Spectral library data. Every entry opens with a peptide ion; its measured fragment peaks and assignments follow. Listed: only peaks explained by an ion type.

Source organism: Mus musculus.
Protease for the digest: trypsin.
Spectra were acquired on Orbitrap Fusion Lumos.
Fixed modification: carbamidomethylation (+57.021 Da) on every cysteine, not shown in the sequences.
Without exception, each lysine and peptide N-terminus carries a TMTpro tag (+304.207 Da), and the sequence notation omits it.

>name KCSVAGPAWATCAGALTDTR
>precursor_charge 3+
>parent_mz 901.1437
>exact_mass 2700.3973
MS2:
159.092	13 imm W
175.120	16 y1
259.141	10 y2-NH3
276.167	100 y2
305.217	15 tag ion
475.213	7 y4-NH3
492.796	23 b3++
542.331	29 b4++
577.852	34 b5++
606.358	31 b6++
654.887	10 b7++
690.407	47 b8++
733.390	21 y7
737.523	10 b1
804.425	13 y8
964.455	13 y9
1065.506	21 y10
1136.546	25 y11
1322.631	18 y12
1547.740	11 y15
1618.770	12 y16
END
Probability: 99%